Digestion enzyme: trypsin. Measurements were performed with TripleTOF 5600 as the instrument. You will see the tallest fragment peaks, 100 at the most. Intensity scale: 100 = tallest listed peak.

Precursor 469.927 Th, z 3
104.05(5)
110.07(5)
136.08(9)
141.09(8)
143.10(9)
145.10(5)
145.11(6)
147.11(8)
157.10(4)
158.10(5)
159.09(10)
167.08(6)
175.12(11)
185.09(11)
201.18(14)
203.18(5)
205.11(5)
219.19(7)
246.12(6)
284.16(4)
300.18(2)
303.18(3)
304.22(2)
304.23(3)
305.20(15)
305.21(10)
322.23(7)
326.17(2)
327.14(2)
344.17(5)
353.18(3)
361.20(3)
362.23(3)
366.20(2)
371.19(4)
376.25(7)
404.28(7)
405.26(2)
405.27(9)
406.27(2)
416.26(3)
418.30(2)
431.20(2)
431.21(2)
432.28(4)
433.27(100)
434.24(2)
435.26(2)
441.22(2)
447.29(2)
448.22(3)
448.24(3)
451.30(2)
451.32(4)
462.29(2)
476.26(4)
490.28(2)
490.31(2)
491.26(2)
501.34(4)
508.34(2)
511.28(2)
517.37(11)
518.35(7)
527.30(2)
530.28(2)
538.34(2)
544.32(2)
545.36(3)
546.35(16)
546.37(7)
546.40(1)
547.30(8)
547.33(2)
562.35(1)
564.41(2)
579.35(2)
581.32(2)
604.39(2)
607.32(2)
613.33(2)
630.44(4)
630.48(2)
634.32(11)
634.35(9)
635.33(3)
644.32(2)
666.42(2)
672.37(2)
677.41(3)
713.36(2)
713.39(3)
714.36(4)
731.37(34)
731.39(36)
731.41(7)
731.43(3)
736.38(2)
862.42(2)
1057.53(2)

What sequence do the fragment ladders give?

The uncharged mass of the precursor at m/z 469.927 (3+) is 1406.759 Da.

For the y series, read from the C-terminus and start from water plus a proton (19.018):
y1 175.12: +156.10 = R
y2 361.20: +186.08 = W
y3 448.22: +87.02 = S
y4 547.30: +99.08 = V
y5 634.32: +87.02 = S
y6 731.39: +97.07 = P
y7 862.42: +131.03 = M
Final y -> MH+: 545.35 = a gap that may be L/I + Q, after taking off the terminal +304.21 (this step gives no order)

b ladder as read from the N-terminus, with a proton (1.007) as the base:
b1 433.27: +432.26 = Q with the terminal +304.21
b2 546.35: +113.08 = L/I
b3 677.41: +131.06 = M

matched_peptide = [+304.2054]-QIMPSVSWR; calculated_mass = 1406.765 Da. Telling L from I takes more than these masses.

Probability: 99%
Peaks accounted for: {"104.05": "imm. M", "158.10": "y1-NH3", "159.09": "imm. W", "175.12": "y1", "185.09": "internal PS", "305.21": "intact tag", "344.17": "y2-NH3", "361.20": "y2", "366.20": "y6++", "371.19": "internal PSVS", "405.27": "a1", "431.20": "y3-NH3", "433.27": "b1", "448.22": "y3", "518.35": "a2", "530.28": "y4-NH3", "546.35": "b2", "547.30": "y4", "634.32": "y5", "677.41": "b3", "713.36": "y6-H2O", "714.36": "y6-NH3", "731.39": "y6", "862.42": "y7"}